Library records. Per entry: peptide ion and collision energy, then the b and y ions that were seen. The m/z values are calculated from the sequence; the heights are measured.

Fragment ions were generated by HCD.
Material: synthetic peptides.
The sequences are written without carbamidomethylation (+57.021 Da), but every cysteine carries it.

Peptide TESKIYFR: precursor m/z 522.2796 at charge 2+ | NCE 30
m/z = 175.119 rel = 12 assignment = y1
m/z = 231.098 rel = 41 assignment = b2
m/z = 318.130 rel = 7 assignment = b3
m/z = 322.187 rel = 8 assignment = y2
m/z = 363.719 rel = 7 assignment = y5(2+)
m/z = 407.235 rel = 49 assignment = y6(2+)
m/z = 446.225 rel = 3 assignment = b4
m/z = 471.756 rel = 12 assignment = y7(2+)
m/z = 485.251 rel = 51 assignment = y3
m/z = 559.309 rel = 8 assignment = b5
m/z = 598.335 rel = 78 assignment = y4
m/z = 722.372 rel = 2 assignment = b6
m/z = 726.430 rel = 24 assignment = y5
m/z = 813.462 rel = 100 assignment = y6
m/z = 869.440 rel = 1 assignment = b7
m/z = 942.504 rel = 5 assignment = y7

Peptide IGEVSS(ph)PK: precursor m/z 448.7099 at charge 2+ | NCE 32
m/z = 147.113 rel = 15 assignment = y1
m/z = 171.113 rel = 31 assignment = b2
m/z = 244.166 rel = 39 assignment = y2
m/z = 300.155 rel = 14 assignment = b3
m/z = 411.164 rel = 4 assignment = y3
m/z = 498.196 rel = 10 assignment = y4
m/z = 597.264 rel = 17 assignment = y5
m/z = 726.307 rel = 11 assignment = y6
m/z = 783.328 rel = 100 assignment = y7

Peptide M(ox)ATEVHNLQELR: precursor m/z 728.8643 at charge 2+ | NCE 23
m/z = 175.119 rel = 17 assignment = y1
m/z = 219.080 rel = 20 assignment = b2
m/z = 288.203 rel = 48 assignment = y2
m/z = 449.170 rel = 22 assignment = b4
m/z = 545.304 rel = 17 assignment = y4
m/z = 548.238 rel = 35 assignment = b5
m/z = 619.828 rel = 44 assignment = y10(2+)
m/z = 655.347 rel = 11 assignment = y11(2+)
m/z = 685.297 rel = 30 assignment = b6
m/z = 772.431 rel = 41 assignment = y6
m/z = 799.340 rel = 12 assignment = b7
m/z = 909.490 rel = 100 assignment = y7
m/z = 1008.559 rel = 36 assignment = y8
m/z = 1137.601 rel = 25 assignment = y9
m/z = 1169.526 rel = 35 assignment = b10
m/z = 1238.649 rel = 14 assignment = y10
m/z = 1282.610 rel = 23 assignment = b11

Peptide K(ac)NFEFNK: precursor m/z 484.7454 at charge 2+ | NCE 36
m/z = 147.113 rel = 98 assignment = y1
m/z = 261.156 rel = 100 assignment = y2
m/z = 285.156 rel = 96 assignment = b2
m/z = 408.224 rel = 84 assignment = y3
m/z = 432.224 rel = 49 assignment = b3
m/z = 537.267 rel = 31 assignment = y4
m/z = 561.267 rel = 6 assignment = b4
m/z = 684.335 rel = 48 assignment = y5
m/z = 798.378 rel = 39 assignment = y6